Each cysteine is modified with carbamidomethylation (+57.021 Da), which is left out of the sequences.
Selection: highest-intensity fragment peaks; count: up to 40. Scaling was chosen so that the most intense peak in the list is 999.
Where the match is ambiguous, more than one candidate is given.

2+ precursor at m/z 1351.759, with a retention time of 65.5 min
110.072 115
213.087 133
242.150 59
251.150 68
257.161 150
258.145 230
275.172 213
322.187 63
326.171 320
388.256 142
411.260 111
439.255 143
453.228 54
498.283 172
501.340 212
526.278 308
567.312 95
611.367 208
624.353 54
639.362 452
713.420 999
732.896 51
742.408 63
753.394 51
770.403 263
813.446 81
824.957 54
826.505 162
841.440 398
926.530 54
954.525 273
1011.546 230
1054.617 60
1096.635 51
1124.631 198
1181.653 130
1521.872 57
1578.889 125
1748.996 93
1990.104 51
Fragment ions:
y2	275.17
y3	388.26
y4	501.34
y6	713.42
y7	826.51
y9	1054.62
y13	1521.87
y14	1578.89
y16	1749.00
b5	526.28
b6	639.36
b7	770.40
b8	841.44
b9	954.53
b10	1011.55
b11	1124.63
b12	1181.65
b14(2+)	732.90
b16(2+)	824.96
b19	1990.10
y2-H2O	257.16
y2-NH3	258.15
a5	498.28
a6	611.37
a7	742.41
a8	813.45
a9	926.53
a11	1096.64
internal PD	213.09
internal IQ	242.15
internal HL	251.15
internal LAH	322.19
internal IPD	326.17
internal VEIP	439.26
internal AHLM	453.23
internal PDLIQ	567.31
imm H	110.07
Putative IDs: {"FGLAHLMALGLGPWLAVEIPDLIQK": 0.99}
Mods: none
Formula: C129H204N30O31S
Calculated monoisotopic mass: 2701.5030 Da
Protein: Ubiquitin-fold modifier-conjugating enzyme 1 (UFC1, Q9Y3C8)
Residues: 132-156
Observed mass: 2701.503 Da
Order not fixed by the main ion series: F1-H5, P13-W14, L15-A16, V17-E18, P20-D21, Q24-K25

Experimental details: Sample: Homo sapiens. Recorded for this sample: strain: HEK293; material: cells; method: SILAC labelling; fraction: 13. The proteins were cleaved with trypsin. Fragmentation technique: HCD.